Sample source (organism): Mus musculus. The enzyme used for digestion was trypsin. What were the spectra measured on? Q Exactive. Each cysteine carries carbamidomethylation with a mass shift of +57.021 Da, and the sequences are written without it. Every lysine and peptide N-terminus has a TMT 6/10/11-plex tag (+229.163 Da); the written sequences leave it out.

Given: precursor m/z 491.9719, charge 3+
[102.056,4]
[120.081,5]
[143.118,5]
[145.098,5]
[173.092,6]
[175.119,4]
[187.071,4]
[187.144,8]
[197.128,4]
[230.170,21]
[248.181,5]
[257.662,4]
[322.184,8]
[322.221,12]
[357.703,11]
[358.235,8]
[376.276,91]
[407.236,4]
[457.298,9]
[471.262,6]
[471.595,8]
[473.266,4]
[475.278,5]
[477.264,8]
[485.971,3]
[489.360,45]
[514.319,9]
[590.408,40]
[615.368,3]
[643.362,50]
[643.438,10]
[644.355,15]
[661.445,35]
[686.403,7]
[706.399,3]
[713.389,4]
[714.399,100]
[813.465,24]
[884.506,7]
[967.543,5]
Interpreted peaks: y1 +K at 376.28 | y2 +L at 489.36 | y3 +T at 590.41 | y4 +A at 661.45 | b2 +QV at 457.30 | b3 +G at 514.32 | b4 +E at 643.36 | b5 +A at 714.40 | b6 +V at 813.47 | b7 +A at 884.51 | y4-H2O at 643.44 | y4-H2O^2+ at 322.22 | b8-H2O at 967.54 | a4 at 615.37 | a5 at 686.40 | parent-H2O^3+ at 485.97 | internal-AT-CO at 145.10 | internal-AT at 173.09 | internal-GE at 187.07 | imm E at 102.06 | cleaved tag at 230.17
First choice: QVGEAVATLK
Probability correct: 99%
Chemical formula: C60[13C]8H118N14[15N]2O19 | Theoretical neutral mass: 1472.8968 Da | Share of listed intensity explained: 81% | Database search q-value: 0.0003 | Residues the ladder does not order: Q1-V2